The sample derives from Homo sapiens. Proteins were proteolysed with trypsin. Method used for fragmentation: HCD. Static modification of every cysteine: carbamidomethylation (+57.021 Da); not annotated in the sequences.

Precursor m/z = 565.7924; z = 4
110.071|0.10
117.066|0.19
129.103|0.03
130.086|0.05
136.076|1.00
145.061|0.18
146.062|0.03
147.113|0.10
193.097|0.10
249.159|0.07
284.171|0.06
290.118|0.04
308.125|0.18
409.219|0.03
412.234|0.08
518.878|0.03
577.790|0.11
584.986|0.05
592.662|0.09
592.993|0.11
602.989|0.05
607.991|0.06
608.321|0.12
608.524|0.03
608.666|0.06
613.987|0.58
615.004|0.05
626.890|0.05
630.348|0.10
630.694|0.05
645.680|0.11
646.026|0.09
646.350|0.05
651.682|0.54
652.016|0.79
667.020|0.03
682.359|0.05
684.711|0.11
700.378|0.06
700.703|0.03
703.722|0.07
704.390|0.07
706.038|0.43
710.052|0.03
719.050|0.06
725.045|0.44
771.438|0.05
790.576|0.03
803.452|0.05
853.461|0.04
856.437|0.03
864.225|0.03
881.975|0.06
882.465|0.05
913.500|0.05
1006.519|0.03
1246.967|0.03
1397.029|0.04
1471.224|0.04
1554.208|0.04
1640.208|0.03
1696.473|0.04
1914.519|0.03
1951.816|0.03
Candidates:
- SGYLSSERLIPQRVM(ox)DQHK - 99%
Modified residues: oxidation on M15; Chemical formula: C96H158N30O31S; Calculated monoisotopic mass: 2259.1430 Da; Share of listed intensity explained: 67%; From protein: Ezrin (EZR, P15311); Protein positions: 144-162; Order not shown by the fragments: S5-I10, P11-D16
Marked peaks: 147.113 -> y1 | 284.171 -> y2 | 412.234 -> y3 | 577.790 -> y9²⁺ | 613.987 -> y15³⁺ | 651.682 -> y16³⁺ | 706.038 -> y17³⁺ | 725.045 -> y18³⁺ | 145.061 -> b2 | 308.125 -> b3 | 129.103 -> y1-H2O | 130.086 -> y1-NH3 | 682.359 -> y11-NH3²⁺ | 290.118 -> b3-H2O | 117.066 -> a2 | 110.071 -> imm(H) | 136.076 -> imm(Y) | 146.062 -> b2 iso1 | 652.016 -> y16³⁺ iso1